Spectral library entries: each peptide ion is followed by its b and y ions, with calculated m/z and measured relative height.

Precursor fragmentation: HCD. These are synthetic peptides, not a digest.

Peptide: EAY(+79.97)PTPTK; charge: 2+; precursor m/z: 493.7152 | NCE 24
147.113 8 y1
201.087 4 b2
248.160 6 y2
345.213 100 y3
393.675 18 y6²⁺
429.194 8 y7²⁺
444.117 6 b3
446.261 10 y4
543.314 69 y5
642.217 1 b5
786.343 17 y6
857.380 2 y7

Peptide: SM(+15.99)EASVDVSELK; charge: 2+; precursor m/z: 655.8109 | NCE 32
147.113 19 y1
235.075 100 b2
260.197 29 y2
364.117 53 b3
389.239 10 y3
435.154 16 b4
476.271 43 y4
522.186 3 b5
575.340 31 y5
612.295 3 y11²⁺
690.367 42 y6
736.282 1 b7
789.435 27 y7
876.467 88 y8
947.504 68 y9
1076.547 96 y10

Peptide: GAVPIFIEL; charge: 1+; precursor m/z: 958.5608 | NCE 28
132.102 1 y1
228.134 17 b3
325.187 35 b4
374.229 6 y3
438.271 24 b5
521.297 17 y4
585.340 52 b6
634.381 2 y5
698.424 32 b7
731.434 100 y6
827.466 27 b8
830.502 8 y7

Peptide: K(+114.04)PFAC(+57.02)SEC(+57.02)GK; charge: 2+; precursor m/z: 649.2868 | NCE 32
147.113 13 y1
204.134 13 y2
340.198 18 b2
364.165 20 y3
487.266 18 b3
528.218 25 y9²⁺
558.303 18 b4
740.270 29 y6
811.307 40 y7
934.409 12 b7
958.376 49 y8
1055.428 100 y9

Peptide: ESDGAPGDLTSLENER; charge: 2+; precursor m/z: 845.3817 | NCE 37
175.119 16 y1
217.082 3 b2
304.162 4 y2
332.109 2 b3
389.130 3 b4
418.204 16 y3
460.167 3 b5
547.247 10 y4
615.802 8 y11²⁺
660.331 10 y5
747.363 27 y6
848.411 35 y7
961.495 36 y8
1076.522 12 y9
1133.543 23 y10
1230.596 100 y11
1301.633 2 y12
1358.655 3 y13

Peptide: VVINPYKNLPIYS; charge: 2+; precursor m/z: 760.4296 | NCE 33
106.050 1 y1
199.144 100 b2
269.113 84 y2
312.228 19 b3
382.197 1 y3
426.271 16 b4
464.766 5 b8²⁺
479.250 26 y4
521.308 4 b9²⁺
523.324 3 b5
547.798 6 y9²⁺
569.835 5 b10²⁺
592.334 4 y5
686.387 4 b6
814.482 6 b7
834.472 4 y7
928.525 18 b8
1041.609 28 b9
1094.588 17 y9
1138.662 2 b10
1208.631 5 y10
1251.746 9 b11
1321.715 2 y11